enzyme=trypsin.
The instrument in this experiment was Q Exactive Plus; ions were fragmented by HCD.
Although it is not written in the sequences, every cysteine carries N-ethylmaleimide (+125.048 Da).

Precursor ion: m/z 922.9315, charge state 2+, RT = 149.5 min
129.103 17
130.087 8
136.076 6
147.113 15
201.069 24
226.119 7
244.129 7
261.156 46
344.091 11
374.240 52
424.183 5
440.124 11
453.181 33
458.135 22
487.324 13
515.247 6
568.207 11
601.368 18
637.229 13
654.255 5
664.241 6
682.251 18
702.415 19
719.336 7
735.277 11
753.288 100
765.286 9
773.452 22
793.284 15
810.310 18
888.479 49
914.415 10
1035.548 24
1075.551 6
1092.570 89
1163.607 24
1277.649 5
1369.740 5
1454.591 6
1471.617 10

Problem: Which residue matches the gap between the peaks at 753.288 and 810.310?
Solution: The gap equals 57.022 and corresponds to glycine (G), which has a residue mass of 57.021.

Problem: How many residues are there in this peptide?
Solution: Peptide length = 16 residues.

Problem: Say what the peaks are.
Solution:
129.103 → y1-H2O
130.087 → y1-NH3
147.113 → y1
244.129 → y2-NH3
261.156 → y2
344.091 → CD internal
374.240 → y3
453.181 → b3
458.135 → CDN internal
487.324 → y4
568.207 → b4
601.368 → y5
654.255 → a5
664.241 → b5-H2O
682.251 → b5
702.415 → y6
735.277 → b6-H2O
753.288 → b6
773.452 → y7
793.284 → b7-NH3
810.310 → b7
888.479 → y8
914.415 → p-NH3^2
1035.548 → y9
1075.551 → y10-NH3
1092.570 → y10
1163.607 → y11
1277.649 → y12
1454.591 → b13-NH3
1471.617 → b13

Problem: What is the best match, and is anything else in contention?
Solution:
* [Gln->pyro-Glu]-QLCDNAGFDATNILNK (confidence 99%)

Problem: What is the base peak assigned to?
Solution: For m/z 753.288, the assignment is b6: the first 6 residues (QLCDNA), charge 1+.

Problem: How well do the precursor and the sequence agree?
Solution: Taking 922.9278 as the calculated m/z, the error equals +4.0 ppm.

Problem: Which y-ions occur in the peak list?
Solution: y1, y2, y3, y4, y5, y6, y7, y8, y9, y10, y11 and y12.